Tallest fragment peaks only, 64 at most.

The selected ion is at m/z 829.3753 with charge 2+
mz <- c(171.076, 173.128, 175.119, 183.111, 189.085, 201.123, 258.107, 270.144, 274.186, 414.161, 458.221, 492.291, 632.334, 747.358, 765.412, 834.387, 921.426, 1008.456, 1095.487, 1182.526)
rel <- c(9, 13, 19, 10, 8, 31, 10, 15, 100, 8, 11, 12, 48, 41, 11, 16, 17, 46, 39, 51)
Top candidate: VTSSTSSSSSN[Deamidated]GSVDVR (prob. 99%)
Elemental formula: C63H108N20O32
Calculated mass: 1656.7439 Da
Matched intensity: 92%
From protein: Carboxypeptidase Y-deficient protein 8 (PEP8, P40335)
Protein's organism: Saccharomyces cerevisiae
Precursor neutral mass: 1656.736 Da
Order not fixed by the main ion series: V1-T2, S3-T5, G12-D15
Marked peaks: int TS-H2O = 171.076, a2 = 173.128, y1 = 175.119, b2-H2O = 183.111, int TS = 189.085, b2 = 201.123, b3-H2O = 270.144, y2 = 274.186, b5-H2O = 458.221, y6 = 632.334, y7 = 747.358, y8 = 834.387, y9 = 921.426, y10 = 1008.456, y11 = 1095.487, y12 = 1182.526

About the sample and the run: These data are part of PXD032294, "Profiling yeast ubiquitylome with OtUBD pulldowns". Species sampled: Saccharomyces cerevisiae. Peptides were produced with trypsin as the protease. The mass spectrometer was Q Exactive.